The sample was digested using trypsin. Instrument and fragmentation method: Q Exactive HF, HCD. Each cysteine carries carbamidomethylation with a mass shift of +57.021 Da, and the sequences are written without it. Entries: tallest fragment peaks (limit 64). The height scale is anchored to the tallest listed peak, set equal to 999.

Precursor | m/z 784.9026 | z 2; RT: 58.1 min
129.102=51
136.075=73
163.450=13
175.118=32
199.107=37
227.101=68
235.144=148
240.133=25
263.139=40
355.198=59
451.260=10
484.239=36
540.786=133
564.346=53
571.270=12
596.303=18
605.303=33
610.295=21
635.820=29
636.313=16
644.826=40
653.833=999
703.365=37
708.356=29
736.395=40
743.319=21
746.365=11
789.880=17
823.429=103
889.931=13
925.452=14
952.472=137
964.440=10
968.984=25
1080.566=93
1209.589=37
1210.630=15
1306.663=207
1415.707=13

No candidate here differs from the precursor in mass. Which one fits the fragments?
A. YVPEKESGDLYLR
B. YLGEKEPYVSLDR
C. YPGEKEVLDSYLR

A, which is YVPEKESGDLYLR.

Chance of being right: 99%
Ions assigned: y1 = 175.118; y3 = 451.260; y4 = 564.346; y6 = 736.395; y7 = 823.429; y8 = 952.472; y9 = 1080.566; y9++ = 540.786; y10 = 1209.589; y10++ = 605.303; y11 = 1306.663; y11++ = 653.833; y12++ = 703.365; b2 = 263.139; b6 = 746.365; y10-H2O++ = 596.303; y11-H2O++ = 644.826; a2 = 235.144; internal PE-CO = 199.107; internal PE = 227.101; internal PEK = 355.198; internal PEKE = 484.239; internal PEKES = 571.270; Y immonium = 136.075